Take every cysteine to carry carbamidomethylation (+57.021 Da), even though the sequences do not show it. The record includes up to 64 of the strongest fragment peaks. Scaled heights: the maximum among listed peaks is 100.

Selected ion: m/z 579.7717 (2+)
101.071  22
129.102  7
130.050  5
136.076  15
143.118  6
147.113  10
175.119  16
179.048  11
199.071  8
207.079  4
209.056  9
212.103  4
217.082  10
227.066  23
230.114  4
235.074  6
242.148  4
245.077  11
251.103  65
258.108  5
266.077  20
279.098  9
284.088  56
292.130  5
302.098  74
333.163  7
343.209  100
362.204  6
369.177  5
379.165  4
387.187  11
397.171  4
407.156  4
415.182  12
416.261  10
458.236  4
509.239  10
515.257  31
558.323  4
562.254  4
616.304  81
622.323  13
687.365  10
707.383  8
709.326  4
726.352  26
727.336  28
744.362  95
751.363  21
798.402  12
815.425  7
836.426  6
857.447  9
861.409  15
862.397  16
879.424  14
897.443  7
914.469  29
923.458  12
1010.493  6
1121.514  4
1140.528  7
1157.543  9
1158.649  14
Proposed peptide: (+42.01)-DSGLQTGDPAR, probability 80%
Observed mass: 1157.529 Da
Explained peaks:
y3	343.209
y7	744.362
y6	616.304
b3	302.098
b3-H2O	284.088
y5	515.257
y9	914.469
y7-NH3	727.336
y7-H2O	726.352
b2-H2O	227.066
Imm-Q	101.071
y1	175.119
b4	415.182
b2	245.077
a4	387.187
a2	217.082
y8	857.447
y9-NH3	897.443
a1	130.050
b4-H2O	397.171
QT internal	230.114
QT-H2O internal	212.103
y4	458.236
LQ internal	242.148

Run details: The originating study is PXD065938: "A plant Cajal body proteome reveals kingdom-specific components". The sample was prepared from Nicotiana benthamiana. The proteins underwent trypsin digestion. Note that fragments of known charge are reported as if singly charged.